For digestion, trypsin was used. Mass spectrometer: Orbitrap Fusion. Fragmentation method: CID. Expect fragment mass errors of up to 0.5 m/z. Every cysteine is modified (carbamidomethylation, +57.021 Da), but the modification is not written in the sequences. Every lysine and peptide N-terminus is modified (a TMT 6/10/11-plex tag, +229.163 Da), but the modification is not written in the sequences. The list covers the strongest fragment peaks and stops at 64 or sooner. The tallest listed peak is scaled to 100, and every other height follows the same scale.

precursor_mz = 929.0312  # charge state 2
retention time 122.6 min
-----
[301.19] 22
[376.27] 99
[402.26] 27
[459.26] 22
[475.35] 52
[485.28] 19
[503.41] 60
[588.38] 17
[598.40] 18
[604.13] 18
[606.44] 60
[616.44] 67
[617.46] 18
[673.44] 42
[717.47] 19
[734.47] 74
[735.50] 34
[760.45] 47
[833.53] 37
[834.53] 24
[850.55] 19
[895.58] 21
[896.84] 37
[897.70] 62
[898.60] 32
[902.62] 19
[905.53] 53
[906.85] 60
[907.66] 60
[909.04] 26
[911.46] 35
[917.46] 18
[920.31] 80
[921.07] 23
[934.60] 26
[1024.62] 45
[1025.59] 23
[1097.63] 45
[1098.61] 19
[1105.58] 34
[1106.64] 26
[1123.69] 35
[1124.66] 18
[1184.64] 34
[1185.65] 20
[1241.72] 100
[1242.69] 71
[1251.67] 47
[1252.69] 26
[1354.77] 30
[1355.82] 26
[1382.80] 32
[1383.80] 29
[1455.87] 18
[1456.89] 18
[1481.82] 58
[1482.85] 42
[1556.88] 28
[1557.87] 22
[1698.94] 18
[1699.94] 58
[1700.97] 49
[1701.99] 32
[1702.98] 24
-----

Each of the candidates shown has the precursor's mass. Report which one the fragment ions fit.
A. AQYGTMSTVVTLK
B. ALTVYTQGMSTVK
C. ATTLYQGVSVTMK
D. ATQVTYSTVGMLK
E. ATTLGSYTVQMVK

ATTLGSYTVQMVK, labeled E. Number of matched b and y ions: 4 for A, 6 for B, 12 for C, 6 for D and 23 for E.

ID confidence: secure, 99%
Peaks accounted for:
b1+	301.19
y1+	376.27
b2+	402.26
y2+ or a3+	475.35
b3-H2O+	485.28
b3+	503.41
a4+ or y3-H2O+	588.38
b4-H2O+	598.40
y3+	606.44
b4+	616.44
b4+ 13C	617.46
b5+	673.44
y4-NH3+	717.47
y4+	734.47
y4+ 13C	735.50
b6+	760.45
y5+	833.53
y5+ 13C	834.53
a7+	895.58
b7-H2O+	905.53
y6-NH3+	917.46
p-H2O++	920.31
y6+	934.60
b8+	1024.62
b8+ 13C	1025.59
y7+	1097.63
y7+ 13C	1098.61
b9+	1123.69
b9+ 13C	1124.66
y8+	1184.64
y8+ 13C	1185.65
y9+	1241.72
y9+ 13C	1242.69
b10+	1251.67
b10+ 13C	1252.69
y10+	1354.77
y10+ 13C	1355.82
b11+	1382.80
b11+ 13C	1383.80
y11+	1455.87
y11+ 13C	1456.89
b12+	1481.82
b12+ 13C	1482.85
y12+	1556.88
y12+ 13C	1557.87